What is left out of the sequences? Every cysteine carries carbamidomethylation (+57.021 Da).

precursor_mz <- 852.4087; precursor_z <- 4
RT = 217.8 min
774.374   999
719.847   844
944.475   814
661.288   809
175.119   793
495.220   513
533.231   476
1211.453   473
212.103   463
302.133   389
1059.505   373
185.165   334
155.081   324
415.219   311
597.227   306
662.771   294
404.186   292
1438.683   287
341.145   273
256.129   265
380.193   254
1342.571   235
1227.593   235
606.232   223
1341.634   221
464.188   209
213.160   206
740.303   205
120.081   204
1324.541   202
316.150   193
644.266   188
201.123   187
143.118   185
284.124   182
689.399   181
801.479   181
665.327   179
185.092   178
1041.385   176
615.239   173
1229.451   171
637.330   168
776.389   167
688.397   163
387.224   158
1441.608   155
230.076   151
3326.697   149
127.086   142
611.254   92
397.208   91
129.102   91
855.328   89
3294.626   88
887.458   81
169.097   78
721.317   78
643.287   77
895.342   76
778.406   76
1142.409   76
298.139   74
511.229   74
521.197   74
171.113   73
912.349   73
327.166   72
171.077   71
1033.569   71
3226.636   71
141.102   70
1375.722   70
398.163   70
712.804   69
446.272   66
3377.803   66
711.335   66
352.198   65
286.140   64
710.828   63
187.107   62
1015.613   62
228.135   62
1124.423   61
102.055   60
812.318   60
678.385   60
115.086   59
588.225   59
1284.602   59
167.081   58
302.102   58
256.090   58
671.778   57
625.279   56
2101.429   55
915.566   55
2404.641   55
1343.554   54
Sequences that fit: {"DNPHFEN[Deamidated]GETSIVISDVLPGGPADGLLQENDR": "99%"}
Mods: deamidation on N7
Formula: C145H224N40O55
Intensity explained: 79%
Source protein: Tight junction protein 2 (TJP2, Q9UDY2)
Precursor neutral mass: 3405.606 Da
Residues the ladder does not order: D1-N2, P3-H4, T10-S11, I14-V17, P22-A23, N30-D31
Peaks accounted for:
102.055 → immonium E
120.081 → immonium F
127.086 → internal-PG-CO
141.102 → internal-PA-CO
143.118 → internal-GL-CO
155.081 → internal-PG
169.097 → internal-PA
171.113 → internal-GL
175.119 → y1
185.165 → internal-IV-CO
201.123 → internal-SI
212.103 → internal-NP
213.160 → internal-IV
230.076 → b2
284.124 → internal-PAD
286.140 → internal-DGL
298.139 → internal-ISD-H2O
302.133 → internal-SDV
316.150 → internal-ISD
341.145 → internal-GPAD
380.193 → internal-PGGPA
404.186 → y3
415.219 → internal-VISD
464.188 → b4
495.220 → internal-PGGPAD
511.229 → internal-PHFE
521.197 → b9(2+)
533.231 → y4
606.232 → b11-H2O(2+)
611.254 → b5
615.239 → b11(2+)
643.287 → y5-H2O
644.266 → y5-NH3
661.288 → y5
662.771 → b12-H2O(2+)
671.778 → b12(2+)
711.335 → y14-NH3(2+)
712.804 → b13-NH3(2+)
719.847 → y14(2+)
721.317 → b13(2+)
740.303 → b6
774.374 → y6
776.389 → y15(2+)
855.328 → b7
887.458 → y7
912.349 → b8
944.475 → y8
1041.385 → b9
1059.505 → y9
1124.423 → b10-H2O
1211.453 → b11-H2O
1227.593 → y11
1229.451 → b11
1284.602 → y12
1324.541 → b12-H2O
1341.634 → y13
1342.571 → b12
1438.683 → y14
1441.608 → b13

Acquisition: The sample under study is from Homo sapiens. The sample: strain: primary human umbilical vein endothelial cells (HUVEC); material: cells; extract: nuclear protein fraction; treatment: untreated control; method: Q Exactive, data-dependent label-free. Proteolysis: trypsin. Fragmentation technique: HCD.